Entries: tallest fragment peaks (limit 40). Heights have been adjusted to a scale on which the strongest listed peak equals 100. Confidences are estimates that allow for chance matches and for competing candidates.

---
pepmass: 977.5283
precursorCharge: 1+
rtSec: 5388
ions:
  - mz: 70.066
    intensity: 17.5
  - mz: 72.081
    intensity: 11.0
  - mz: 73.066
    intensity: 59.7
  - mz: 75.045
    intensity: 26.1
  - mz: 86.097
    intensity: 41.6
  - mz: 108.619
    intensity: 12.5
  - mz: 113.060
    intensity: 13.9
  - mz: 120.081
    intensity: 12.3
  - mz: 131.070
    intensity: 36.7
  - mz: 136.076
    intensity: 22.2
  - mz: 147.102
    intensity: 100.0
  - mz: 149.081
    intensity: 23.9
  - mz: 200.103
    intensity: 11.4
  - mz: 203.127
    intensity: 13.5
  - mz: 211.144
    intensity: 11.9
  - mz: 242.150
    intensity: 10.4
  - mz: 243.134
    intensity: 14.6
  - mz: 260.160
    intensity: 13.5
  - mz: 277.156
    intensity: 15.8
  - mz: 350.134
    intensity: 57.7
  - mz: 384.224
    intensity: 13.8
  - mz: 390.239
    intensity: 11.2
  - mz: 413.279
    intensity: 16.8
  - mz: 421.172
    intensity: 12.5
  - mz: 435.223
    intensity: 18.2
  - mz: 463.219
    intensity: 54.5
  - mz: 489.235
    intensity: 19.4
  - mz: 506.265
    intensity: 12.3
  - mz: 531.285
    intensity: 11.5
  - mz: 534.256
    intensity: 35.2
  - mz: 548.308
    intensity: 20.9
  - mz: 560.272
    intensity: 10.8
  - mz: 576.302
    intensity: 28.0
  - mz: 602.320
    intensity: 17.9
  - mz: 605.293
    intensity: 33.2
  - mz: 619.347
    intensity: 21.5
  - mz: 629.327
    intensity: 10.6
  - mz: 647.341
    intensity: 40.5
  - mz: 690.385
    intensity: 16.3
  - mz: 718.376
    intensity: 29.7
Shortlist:
#1 GEYLLAAQL (confidence 99%)
Modified residues: none
Theoretical neutral mass: 976.5229 Da
Precursor error: -2.0 ppm
Taxon: Homo sapiens
Neutral mass: 976.521 Da
Order not fixed by the main ion series: G1-Y3, Q8-L9
Identified fragments:
260.160: y2
350.134: b3
463.219: b4
576.302: b5
647.341: b6
718.376: b7
242.150: y2-H2O
384.224: y4-H2O
629.327: b6-H2O
435.223: a4
548.308: a5
619.347: a6
690.385: a7
390.239: YLL internal
86.097: immonium L/I
136.076: immonium Y

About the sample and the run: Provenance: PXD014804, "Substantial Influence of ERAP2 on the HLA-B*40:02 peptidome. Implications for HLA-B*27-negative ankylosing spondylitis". Organism(s): Homo sapiens. Sample conditions: strain: HMy2.C1R transfected with HLA-B*40:02; material: B lymphoblastoid cells; extract: HLA class I-bound peptides (W6/32 immunoaffinity, acid elution). No digest: the peptides were measured without adding a protease. The fragmentation method was HCD, and the measurements were made on Q Exactive.